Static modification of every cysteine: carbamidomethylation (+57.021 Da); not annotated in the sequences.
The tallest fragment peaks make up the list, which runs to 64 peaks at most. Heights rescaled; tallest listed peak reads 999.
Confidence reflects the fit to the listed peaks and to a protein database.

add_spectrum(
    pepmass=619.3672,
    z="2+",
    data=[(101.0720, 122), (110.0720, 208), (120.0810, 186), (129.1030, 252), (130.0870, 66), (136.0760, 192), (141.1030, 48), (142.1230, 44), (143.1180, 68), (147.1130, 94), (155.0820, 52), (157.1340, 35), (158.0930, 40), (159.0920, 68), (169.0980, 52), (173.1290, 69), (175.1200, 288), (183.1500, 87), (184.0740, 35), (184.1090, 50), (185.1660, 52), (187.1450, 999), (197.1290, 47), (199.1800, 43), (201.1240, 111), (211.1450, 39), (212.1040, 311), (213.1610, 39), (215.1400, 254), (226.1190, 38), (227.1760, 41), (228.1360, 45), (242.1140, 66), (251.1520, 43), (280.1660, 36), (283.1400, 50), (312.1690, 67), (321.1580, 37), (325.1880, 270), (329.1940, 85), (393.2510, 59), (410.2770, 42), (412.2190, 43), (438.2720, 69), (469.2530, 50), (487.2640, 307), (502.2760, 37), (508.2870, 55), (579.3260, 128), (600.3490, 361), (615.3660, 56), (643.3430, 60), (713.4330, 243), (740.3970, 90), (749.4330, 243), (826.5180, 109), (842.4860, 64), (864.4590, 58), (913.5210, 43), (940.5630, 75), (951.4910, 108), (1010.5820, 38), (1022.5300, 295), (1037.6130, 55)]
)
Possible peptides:
- LSPNLLIGTPGR: 99%
Modifications: none
Monoisotopic mass: 1236.7190 Da
Intensity explained: 31%
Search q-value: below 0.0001
Observed mass: 1236.720 Da
Matched peaks: 158.0930 = y1-NH3, 173.1290 = a2, 175.1200 = y1, 201.1240 = b2, 280.1660 = b3-H2O, 312.1690 = y3-NH3, 325.1880 = internal-PNL, 329.1940 = y3, 412.2190 = b4, 438.2720 = internal-PNLL, 469.2530 = y5-H2O, 487.2640 = y5, 600.3490 = y6, 713.4330 = y7, 826.5180 = y8, 940.5630 = y9, 1037.6130 = y10

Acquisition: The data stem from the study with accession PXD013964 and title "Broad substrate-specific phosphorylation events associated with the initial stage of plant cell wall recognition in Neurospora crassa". The biological source of the sample is Neurospora crassa. Recorded for this sample: strain: FGSC 2489; genotype: wild type; medium: Vogel's salts, pre-grown on 2% sucrose; treatment: D-xylose; dose: 2 mM; time: 2 minute. The sample was digested using trypsin. The mass spectrometer used for acquisition was Q Exactive.